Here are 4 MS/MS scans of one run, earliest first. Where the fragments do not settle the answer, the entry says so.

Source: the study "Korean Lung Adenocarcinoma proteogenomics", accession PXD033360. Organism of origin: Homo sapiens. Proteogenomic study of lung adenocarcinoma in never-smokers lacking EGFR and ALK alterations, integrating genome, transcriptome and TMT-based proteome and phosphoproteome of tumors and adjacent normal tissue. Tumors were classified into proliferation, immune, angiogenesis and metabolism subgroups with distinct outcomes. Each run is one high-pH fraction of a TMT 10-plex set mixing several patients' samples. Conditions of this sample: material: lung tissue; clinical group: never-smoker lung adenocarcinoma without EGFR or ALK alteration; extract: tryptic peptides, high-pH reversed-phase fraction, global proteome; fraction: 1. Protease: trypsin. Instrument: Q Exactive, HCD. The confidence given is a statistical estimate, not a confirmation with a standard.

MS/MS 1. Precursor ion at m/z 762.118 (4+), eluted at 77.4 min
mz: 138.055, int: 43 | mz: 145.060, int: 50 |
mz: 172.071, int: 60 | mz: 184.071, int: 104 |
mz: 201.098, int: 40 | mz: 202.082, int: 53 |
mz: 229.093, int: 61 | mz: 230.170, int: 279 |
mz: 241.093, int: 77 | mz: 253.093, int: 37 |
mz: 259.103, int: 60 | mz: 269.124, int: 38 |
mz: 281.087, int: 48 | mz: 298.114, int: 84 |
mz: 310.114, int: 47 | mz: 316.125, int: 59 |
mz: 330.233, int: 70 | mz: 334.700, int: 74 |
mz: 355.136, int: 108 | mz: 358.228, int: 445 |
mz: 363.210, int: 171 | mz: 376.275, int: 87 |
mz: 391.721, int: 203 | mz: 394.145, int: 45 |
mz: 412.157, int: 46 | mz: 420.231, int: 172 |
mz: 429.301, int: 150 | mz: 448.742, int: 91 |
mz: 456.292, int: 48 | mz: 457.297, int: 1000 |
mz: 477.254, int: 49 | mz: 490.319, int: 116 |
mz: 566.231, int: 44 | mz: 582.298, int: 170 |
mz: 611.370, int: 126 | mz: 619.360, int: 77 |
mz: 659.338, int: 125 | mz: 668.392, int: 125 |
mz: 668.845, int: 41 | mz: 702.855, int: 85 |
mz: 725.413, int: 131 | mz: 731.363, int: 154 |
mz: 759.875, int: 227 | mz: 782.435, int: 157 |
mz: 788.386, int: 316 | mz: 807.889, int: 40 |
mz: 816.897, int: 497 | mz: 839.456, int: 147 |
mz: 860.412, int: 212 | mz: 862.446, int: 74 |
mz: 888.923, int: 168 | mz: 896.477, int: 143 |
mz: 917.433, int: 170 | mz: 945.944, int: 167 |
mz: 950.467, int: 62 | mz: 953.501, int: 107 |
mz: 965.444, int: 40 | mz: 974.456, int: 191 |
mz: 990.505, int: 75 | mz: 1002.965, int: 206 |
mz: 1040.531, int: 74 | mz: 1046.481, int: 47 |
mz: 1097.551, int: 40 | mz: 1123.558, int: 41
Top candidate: [TMT6plex]-QVPGGGGGGGSGGGGGSGGGGSGGGRGAGGEENK[TMT6plex] via the M+1 peak
Est. probability: 99%
Other possibilities: none
Peak labels:
mz: 138.055, int: 43 (unknown) | mz: 145.060, int: 50 (internal GS) |
mz: 172.071, int: 60 (internal GGG) | mz: 184.071, int: 104 (internal GGS-H2O) |
mz: 201.098, int: 40 (unknown) | mz: 202.082, int: 53 (internal GGS) |
mz: 229.093, int: 61 (internal GGGG) | mz: 230.170, int: 279 (whole tag) |
mz: 241.093, int: 77 (unknown) | mz: 253.093, int: 37 (unknown) |
mz: 259.103, int: 60 (internal GGGS) | mz: 269.124, int: 38 (internal PGGG) |
mz: 281.087, int: 48 (unknown) | mz: 298.114, int: 84 (unknown) |
mz: 310.114, int: 47 (unknown) | mz: 316.125, int: 59 (unknown) |
mz: 330.233, int: 70 (a1) | mz: 334.700, int: 74 (unknown) |
mz: 355.136, int: 108 (unknown) | mz: 358.228, int: 445 (b1) |
mz: 363.210, int: 171 (unknown) | mz: 376.275, int: 87 (y1) |
mz: 391.721, int: 203 (unknown) | mz: 394.145, int: 45 (unknown) |
mz: 412.157, int: 46 (unknown) | mz: 420.231, int: 172 (unknown) |
mz: 429.301, int: 150 (a2) | mz: 448.742, int: 91 (unknown) |
mz: 456.292, int: 48 (unknown) | mz: 457.297, int: 1000 (b2) |
mz: 477.254, int: 49 (unknown) | mz: 490.319, int: 116 (y2) |
mz: 566.231, int: 44 (unknown) | mz: 582.298, int: 170 (unknown) |
mz: 611.370, int: 126 (b4) | mz: 619.360, int: 77 (y3) |
mz: 659.338, int: 125 (y12++) | mz: 668.392, int: 125 (b5) |
mz: 668.845, int: 41 (unknown) | mz: 702.855, int: 85 (y13++) |
mz: 725.413, int: 131 (b6) | mz: 731.363, int: 154 (y14++) |
mz: 759.875, int: 227 (y15++) | mz: 782.435, int: 157 (b7) |
mz: 788.386, int: 316 (y16++) | mz: 807.889, int: 40 (y17-H2O++) |
mz: 816.897, int: 497 (y17++) | mz: 839.456, int: 147 (b8) |
mz: 860.412, int: 212 (y18++) | mz: 862.446, int: 74 (y6) |
mz: 888.923, int: 168 (y19++) | mz: 896.477, int: 143 (b9) |
mz: 917.433, int: 170 (y20++) | mz: 945.944, int: 167 (y21++) |
mz: 950.467, int: 62 (unknown) | mz: 953.501, int: 107 (b10) |
mz: 965.444, int: 40 (y22-H2O++) | mz: 974.456, int: 191 (y22++) |
mz: 990.505, int: 75 (y8) | mz: 1002.965, int: 206 (y23++) |
mz: 1040.531, int: 74 (b11) | mz: 1046.481, int: 47 (y24++) |
mz: 1097.551, int: 40 (b12) | mz: 1123.558, int: 41 (unknown)

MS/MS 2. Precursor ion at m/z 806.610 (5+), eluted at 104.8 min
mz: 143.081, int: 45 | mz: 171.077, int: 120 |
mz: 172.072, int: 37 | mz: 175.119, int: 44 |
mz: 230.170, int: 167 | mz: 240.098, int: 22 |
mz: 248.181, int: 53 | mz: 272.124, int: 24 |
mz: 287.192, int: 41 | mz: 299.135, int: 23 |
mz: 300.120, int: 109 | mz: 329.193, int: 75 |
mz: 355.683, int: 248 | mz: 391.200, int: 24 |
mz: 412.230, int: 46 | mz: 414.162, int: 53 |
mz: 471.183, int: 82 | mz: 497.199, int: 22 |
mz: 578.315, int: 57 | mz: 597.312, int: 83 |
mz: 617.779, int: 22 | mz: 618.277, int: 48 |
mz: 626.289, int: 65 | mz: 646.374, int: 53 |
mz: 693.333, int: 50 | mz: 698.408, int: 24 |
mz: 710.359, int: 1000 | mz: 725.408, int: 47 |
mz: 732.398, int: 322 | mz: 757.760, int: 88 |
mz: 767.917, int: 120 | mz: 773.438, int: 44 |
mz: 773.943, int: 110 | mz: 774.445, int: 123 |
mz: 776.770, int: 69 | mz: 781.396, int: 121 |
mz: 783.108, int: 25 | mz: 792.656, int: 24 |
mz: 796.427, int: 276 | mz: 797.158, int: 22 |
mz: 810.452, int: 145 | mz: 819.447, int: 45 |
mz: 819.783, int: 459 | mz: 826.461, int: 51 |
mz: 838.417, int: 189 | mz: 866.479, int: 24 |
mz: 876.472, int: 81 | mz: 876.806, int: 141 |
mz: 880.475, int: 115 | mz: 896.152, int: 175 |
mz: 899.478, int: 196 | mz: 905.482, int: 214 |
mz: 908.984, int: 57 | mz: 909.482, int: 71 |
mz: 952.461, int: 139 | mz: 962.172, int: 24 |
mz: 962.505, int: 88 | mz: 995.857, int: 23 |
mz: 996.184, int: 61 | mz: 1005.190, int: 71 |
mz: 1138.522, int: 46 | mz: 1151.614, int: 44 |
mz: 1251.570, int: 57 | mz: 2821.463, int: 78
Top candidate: unassigned

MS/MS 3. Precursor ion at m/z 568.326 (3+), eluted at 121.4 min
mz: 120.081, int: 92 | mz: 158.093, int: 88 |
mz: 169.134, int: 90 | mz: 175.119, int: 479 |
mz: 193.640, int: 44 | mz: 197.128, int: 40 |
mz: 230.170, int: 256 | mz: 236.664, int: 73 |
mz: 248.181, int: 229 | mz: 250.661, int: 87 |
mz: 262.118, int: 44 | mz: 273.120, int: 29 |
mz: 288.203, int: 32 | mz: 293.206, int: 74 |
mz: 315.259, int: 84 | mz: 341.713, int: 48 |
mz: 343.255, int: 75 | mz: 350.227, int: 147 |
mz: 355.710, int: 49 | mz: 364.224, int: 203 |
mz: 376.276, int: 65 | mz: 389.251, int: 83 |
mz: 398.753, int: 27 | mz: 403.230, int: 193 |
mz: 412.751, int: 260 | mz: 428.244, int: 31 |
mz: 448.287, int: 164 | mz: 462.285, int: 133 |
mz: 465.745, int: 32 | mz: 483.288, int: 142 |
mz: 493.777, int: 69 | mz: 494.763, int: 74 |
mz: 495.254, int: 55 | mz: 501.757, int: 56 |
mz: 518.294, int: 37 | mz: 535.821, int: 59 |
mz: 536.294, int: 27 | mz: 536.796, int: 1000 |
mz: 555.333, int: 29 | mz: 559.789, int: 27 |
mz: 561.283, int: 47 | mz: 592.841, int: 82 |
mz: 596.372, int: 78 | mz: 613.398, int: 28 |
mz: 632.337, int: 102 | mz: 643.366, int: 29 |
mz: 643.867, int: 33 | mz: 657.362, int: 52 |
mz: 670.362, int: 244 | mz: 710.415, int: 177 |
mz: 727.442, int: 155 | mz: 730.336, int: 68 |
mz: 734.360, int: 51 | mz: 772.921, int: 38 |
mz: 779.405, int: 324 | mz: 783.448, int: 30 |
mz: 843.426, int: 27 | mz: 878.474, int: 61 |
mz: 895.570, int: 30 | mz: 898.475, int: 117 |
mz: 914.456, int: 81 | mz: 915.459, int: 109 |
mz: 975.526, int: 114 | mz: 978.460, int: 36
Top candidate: [TMT6plex]-RNLNPVFNETLR via the M+1 peak
Est. probability: 99%
Other possibilities: none
Peak labels:
mz: 120.081, int: 92 (Imm-F) | mz: 158.093, int: 88 (y1-NH3) |
mz: 169.134, int: 90 (internal PV-CO) | mz: 175.119, int: 479 (y1) |
mz: 193.640, int: 44 (b1++) | mz: 197.128, int: 40 (internal PV) |
mz: 230.170, int: 256 (whole tag) | mz: 236.664, int: 73 (unknown) |
mz: 248.181, int: 229 (unknown) | mz: 250.661, int: 87 (b2++) |
mz: 262.118, int: 44 (internal FN) | mz: 273.120, int: 29 (unknown) |
mz: 288.203, int: 32 (y2) | mz: 293.206, int: 74 (unknown) |
mz: 315.259, int: 84 (unknown) | mz: 341.713, int: 48 (unknown) |
mz: 343.255, int: 75 (unknown) | mz: 350.227, int: 147 (unknown) |
mz: 355.710, int: 49 (b4-NH3++) | mz: 364.224, int: 203 (b4++) |
mz: 376.276, int: 65 (unknown) | mz: 389.251, int: 83 (y3) |
mz: 398.753, int: 27 (unknown) | mz: 403.230, int: 193 (unknown) |
mz: 412.751, int: 260 (b5++) | mz: 428.244, int: 31 (unknown) |
mz: 448.287, int: 164 (unknown) | mz: 462.285, int: 133 (b6++) |
mz: 465.745, int: 32 (unknown) | mz: 483.288, int: 142 (b2-NH3) |
mz: 493.777, int: 69 (unknown) | mz: 494.763, int: 74 (unknown) |
mz: 495.254, int: 55 (unknown) | mz: 501.757, int: 56 (unknown) |
mz: 518.294, int: 37 (y4) | mz: 535.821, int: 59 (b7++) |
mz: 536.294, int: 27 (unknown) | mz: 536.796, int: 1000 (unknown) |
mz: 555.333, int: 29 (unknown) | mz: 559.789, int: 27 (unknown) |
mz: 561.283, int: 47 (unknown) | mz: 592.841, int: 82 (b8++) |
mz: 596.372, int: 78 (b3-NH3) | mz: 613.398, int: 28 (b3) |
mz: 632.337, int: 102 (y5) | mz: 643.366, int: 29 (unknown) |
mz: 643.867, int: 33 (unknown) | mz: 657.362, int: 52 (b9++) |
mz: 670.362, int: 244 (unknown) | mz: 710.415, int: 177 (b4-NH3) |
mz: 727.442, int: 155 (b4) | mz: 730.336, int: 68 (unknown) |
mz: 734.360, int: 51 (unknown) | mz: 772.921, int: 38 (unknown) |
mz: 779.405, int: 324 (y6) | mz: 783.448, int: 30 (unknown) |
mz: 843.426, int: 27 (unknown) | mz: 878.474, int: 61 (y7) |
mz: 895.570, int: 30 (unknown) | mz: 898.475, int: 117 (unknown) |
mz: 914.456, int: 81 (unknown) | mz: 915.459, int: 109 (unknown) |
mz: 975.526, int: 114 (y8) | mz: 978.460, int: 36 (unknown)

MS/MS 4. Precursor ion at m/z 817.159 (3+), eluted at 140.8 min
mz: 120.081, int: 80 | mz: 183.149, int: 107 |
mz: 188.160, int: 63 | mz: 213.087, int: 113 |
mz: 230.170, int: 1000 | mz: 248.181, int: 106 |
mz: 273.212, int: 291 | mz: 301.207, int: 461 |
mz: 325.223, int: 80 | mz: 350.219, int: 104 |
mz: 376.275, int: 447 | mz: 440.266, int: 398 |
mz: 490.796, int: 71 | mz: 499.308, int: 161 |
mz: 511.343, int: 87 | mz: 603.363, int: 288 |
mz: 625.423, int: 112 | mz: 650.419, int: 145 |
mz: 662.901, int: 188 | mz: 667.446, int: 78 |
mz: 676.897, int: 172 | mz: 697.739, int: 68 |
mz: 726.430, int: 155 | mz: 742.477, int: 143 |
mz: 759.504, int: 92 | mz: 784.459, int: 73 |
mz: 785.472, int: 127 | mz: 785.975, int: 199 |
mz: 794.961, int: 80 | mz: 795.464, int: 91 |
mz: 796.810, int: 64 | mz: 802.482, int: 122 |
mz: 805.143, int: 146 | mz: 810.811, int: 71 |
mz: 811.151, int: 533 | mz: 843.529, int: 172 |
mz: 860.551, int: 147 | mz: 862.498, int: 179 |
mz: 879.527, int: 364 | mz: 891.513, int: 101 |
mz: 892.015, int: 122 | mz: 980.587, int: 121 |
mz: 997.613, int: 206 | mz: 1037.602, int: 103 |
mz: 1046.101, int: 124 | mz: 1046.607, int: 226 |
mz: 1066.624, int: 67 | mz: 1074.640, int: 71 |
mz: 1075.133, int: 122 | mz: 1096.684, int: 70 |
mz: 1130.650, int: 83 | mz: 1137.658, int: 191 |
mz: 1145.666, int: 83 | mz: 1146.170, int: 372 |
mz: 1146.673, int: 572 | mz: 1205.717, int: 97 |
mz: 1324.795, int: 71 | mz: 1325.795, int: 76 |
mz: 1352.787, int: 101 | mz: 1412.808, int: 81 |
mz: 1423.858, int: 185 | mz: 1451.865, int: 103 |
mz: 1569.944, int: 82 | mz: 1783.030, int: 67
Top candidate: [TMT6plex]-APIRPDIVNFVHTNLRK[TMT6plex] via the M+1 peak
Est. probability: 99%
Other possibilities: none
Peak labels:
mz: 120.081, int: 80 (Imm-F) | mz: 183.149, int: 107 (unknown) |
mz: 188.160, int: 63 (unknown) | mz: 213.087, int: 113 (internal PD) |
mz: 230.170, int: 1000 (whole tag) | mz: 248.181, int: 106 (unknown) |
mz: 273.212, int: 291 (a1) | mz: 301.207, int: 461 (b1) |
mz: 325.223, int: 80 (b4-H2O++) | mz: 350.219, int: 104 (unknown) |
mz: 376.275, int: 447 (y1) | mz: 440.266, int: 398 (b6++) |
mz: 490.796, int: 71 (y6-NH3++) | mz: 499.308, int: 161 (y6++) |
mz: 511.343, int: 87 (b3) | mz: 603.363, int: 288 (b9++) |
mz: 625.423, int: 112 (unknown) | mz: 650.419, int: 145 (b4-NH3) |
mz: 662.901, int: 188 (unknown) | mz: 667.446, int: 78 (b4) |
mz: 676.897, int: 172 (b10++) | mz: 697.739, int: 68 (unknown) |
mz: 726.430, int: 155 (b11++) | mz: 742.477, int: 143 (y4-NH3) |
mz: 759.504, int: 92 (y4) | mz: 784.459, int: 73 (unknown) |
mz: 785.472, int: 127 (y11++) | mz: 785.975, int: 199 (y11++ iso1) |
mz: 794.961, int: 80 (b12++) | mz: 795.464, int: 91 (b12++ iso1) |
mz: 796.810, int: 64 (unknown) | mz: 802.482, int: 122 (unknown) |
mz: 805.143, int: 146 (unknown) | mz: 810.811, int: 71 (prec-H2O+++) |
mz: 811.151, int: 533 (prec-NH3+++) | mz: 843.529, int: 172 (y5-NH3) |
mz: 860.551, int: 147 (y5) | mz: 862.498, int: 179 (b6-NH3) |
mz: 879.527, int: 364 (b6) | mz: 891.513, int: 101 (y13++) |
mz: 892.015, int: 122 (y13++ iso1) | mz: 980.587, int: 121 (y6-NH3) |
mz: 997.613, int: 206 (y6) | mz: 1037.602, int: 103 (unknown) |
mz: 1046.101, int: 124 (unknown) | mz: 1046.607, int: 226 (unknown) |
mz: 1066.624, int: 67 (unknown) | mz: 1074.640, int: 71 (y16++) |
mz: 1075.133, int: 122 (y16++ iso1) | mz: 1096.684, int: 70 (y7) |
mz: 1130.650, int: 83 (unknown) | mz: 1137.658, int: 191 (unknown) |
mz: 1145.666, int: 83 (unknown) | mz: 1146.170, int: 372 (unknown) |
mz: 1146.673, int: 572 (unknown) | mz: 1205.717, int: 97 (b9) |
mz: 1324.795, int: 71 (a10) | mz: 1325.795, int: 76 (a10 iso1) |
mz: 1352.787, int: 101 (b10) | mz: 1412.808, int: 81 (unknown) |
mz: 1423.858, int: 185 (a11) | mz: 1451.865, int: 103 (b11) |
mz: 1569.944, int: 82 (y11) | mz: 1783.030, int: 67 (unknown)